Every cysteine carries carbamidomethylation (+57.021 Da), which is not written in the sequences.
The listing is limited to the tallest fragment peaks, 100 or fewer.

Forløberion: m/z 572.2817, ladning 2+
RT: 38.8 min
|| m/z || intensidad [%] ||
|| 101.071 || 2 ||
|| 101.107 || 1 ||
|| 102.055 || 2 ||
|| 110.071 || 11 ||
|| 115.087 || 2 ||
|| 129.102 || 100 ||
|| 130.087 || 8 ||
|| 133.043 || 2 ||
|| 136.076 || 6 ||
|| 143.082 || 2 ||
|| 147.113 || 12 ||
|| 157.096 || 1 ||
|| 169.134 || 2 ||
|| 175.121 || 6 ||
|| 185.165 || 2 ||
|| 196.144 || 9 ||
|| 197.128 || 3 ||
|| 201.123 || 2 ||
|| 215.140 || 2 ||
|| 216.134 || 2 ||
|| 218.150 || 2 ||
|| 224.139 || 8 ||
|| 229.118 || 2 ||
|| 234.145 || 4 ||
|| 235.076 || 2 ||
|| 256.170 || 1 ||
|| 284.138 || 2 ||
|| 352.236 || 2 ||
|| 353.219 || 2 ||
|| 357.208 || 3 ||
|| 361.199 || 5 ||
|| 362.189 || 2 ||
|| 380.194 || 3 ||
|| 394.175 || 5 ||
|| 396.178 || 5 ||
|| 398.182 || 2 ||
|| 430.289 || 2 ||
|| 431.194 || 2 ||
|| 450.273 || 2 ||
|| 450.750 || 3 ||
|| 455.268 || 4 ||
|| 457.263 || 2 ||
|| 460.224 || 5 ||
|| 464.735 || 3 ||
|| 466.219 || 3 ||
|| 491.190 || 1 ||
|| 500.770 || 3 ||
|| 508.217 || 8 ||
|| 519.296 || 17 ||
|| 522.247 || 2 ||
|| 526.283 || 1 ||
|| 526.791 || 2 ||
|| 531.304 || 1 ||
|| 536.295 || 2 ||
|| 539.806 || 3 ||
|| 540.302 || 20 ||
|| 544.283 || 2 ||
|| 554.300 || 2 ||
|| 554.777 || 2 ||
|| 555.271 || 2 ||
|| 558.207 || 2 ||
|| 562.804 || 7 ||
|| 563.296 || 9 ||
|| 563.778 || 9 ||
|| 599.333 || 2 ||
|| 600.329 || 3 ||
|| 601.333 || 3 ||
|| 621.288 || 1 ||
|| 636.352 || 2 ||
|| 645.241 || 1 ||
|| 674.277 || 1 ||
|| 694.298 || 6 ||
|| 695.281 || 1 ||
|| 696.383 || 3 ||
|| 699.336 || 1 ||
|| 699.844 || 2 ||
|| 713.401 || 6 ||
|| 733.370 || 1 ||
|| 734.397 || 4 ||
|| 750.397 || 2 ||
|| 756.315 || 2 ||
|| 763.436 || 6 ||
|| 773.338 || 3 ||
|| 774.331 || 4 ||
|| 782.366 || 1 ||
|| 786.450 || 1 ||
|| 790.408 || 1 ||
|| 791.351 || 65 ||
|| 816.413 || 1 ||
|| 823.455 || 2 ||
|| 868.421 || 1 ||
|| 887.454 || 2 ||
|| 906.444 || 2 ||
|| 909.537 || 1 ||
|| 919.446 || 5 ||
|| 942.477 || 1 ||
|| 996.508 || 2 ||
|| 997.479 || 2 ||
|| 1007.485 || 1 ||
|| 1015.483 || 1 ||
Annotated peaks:
mz,ion
147.113,y1
234.145,y2
394.175,y3
508.217,y4
694.298,y5
791.351,y6
396.178,y6++
919.446,y7
460.224,y7++
353.219,b3
450.273,b4
636.352,b5
750.397,b6
129.102,y1-H2O
130.087,y1-NH3
216.134,y2-H2O
491.190,y4-NH3
773.338,y6-H2O
774.331,y6-NH3
733.370,b6-NH3
197.128,a2
398.182,int(PWN)
645.241,int(PWNCS)
101.071,imm Q
101.107,imm K
133.043,imm C(cam)
ID: (-17.03)-QLKPWNCSK
Estimated probability: 0.90
Modified residues: cyclisation to pyroglutamate on the N-terminus | Molecular formula: C51H78N14O14S | Precursor error: -4.7 ppm | Matched intensity: 52% | Bond coverage: 7 of 8 | Order taken from the database: Q1-L2

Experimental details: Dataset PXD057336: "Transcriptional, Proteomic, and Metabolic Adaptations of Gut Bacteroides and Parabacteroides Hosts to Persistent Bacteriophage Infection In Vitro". Digestion: trypsin. Setup: Orbitrap Exploris 480, HCD.